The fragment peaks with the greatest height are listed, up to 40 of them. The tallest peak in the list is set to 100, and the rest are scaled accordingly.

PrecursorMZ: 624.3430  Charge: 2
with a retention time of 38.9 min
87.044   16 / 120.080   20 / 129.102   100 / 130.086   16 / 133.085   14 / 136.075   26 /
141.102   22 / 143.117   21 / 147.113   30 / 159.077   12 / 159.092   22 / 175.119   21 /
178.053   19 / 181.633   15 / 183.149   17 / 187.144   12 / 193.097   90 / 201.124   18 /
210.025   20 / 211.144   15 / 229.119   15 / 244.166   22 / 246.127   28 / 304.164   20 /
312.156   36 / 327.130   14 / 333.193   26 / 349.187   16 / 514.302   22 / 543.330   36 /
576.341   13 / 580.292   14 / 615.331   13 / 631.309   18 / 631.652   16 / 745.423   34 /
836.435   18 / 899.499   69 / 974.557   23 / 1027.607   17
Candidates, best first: {"[+57.0215]-YKGDLAPLWK": "80%"}
Precursor neutral mass: 1246.671 Da
Fragment assignments:
y1-H2O: 129.10
a1: 193.10
y8: 899.50
y4: 543.33
y1: 147.11
y2: 333.19
Y immonium: 136.08
W immonium: 159.09
y9^2: 514.30
y9: 1027.61
b2: 349.19
y1-NH3: 130.09
prec-H2O^2: 615.33

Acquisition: Material from Mus musculus was analysed. Recorded for this sample: material: keratinocytes; genotype: Cre-inducible TurboID-MAP3K1 transgenic. Digestion enzyme: trypsin. Spectra were recorded on Orbitrap Eclipse using HCD fragmentation.